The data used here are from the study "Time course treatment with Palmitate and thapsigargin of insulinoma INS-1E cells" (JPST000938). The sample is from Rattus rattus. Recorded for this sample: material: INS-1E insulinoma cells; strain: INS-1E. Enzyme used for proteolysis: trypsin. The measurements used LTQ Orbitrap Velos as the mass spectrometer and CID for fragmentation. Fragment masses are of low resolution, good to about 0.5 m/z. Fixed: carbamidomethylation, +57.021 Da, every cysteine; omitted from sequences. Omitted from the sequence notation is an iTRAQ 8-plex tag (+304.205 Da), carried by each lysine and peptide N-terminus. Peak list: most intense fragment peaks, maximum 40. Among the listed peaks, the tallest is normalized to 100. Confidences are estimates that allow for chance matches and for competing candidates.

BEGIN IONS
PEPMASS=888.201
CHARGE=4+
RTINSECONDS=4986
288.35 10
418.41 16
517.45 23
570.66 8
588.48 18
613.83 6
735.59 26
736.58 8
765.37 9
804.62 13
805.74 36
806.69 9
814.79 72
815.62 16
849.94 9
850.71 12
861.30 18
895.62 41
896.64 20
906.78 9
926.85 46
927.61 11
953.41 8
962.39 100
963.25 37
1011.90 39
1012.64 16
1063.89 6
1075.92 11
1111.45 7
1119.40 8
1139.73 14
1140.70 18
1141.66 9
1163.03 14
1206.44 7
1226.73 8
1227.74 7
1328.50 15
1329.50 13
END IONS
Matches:
1. LVAFCPFSSSQVALENANAVSEGVVHEDLR	high, 99%
Formula: C148[13C]7H245N42[15N]O50S | Calculated monoisotopic mass: 3548.7876 Da | Intensity explained: 78% | Bond coverage: 17 of 29 | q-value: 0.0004 | Observed mass: 3548.775 Da
Interpreted peaks: 288.35 y2, 1140.70 y10, 805.74 y15^2, 926.85 y17^2, 1011.90 y19^2, 1075.92 y20^2, 1119.40 y21^2, 1163.03 y22^2, 1206.44 y23^2, 804.62 y23^3, 1328.50 y25^2, 418.41 b1, 517.45 b2, 588.48 b3, 735.59 b4, 895.62 b5, 1139.73 b7, 1226.73 b8, 613.83 b8^2, 814.79 b12^2, 906.78 b14^2, 1063.89 b17^2, 962.39 y18^2 or b15-18^2, 736.58 b4+i, 896.64 b5+i, 1141.66 y10+i, 1227.74 b8+i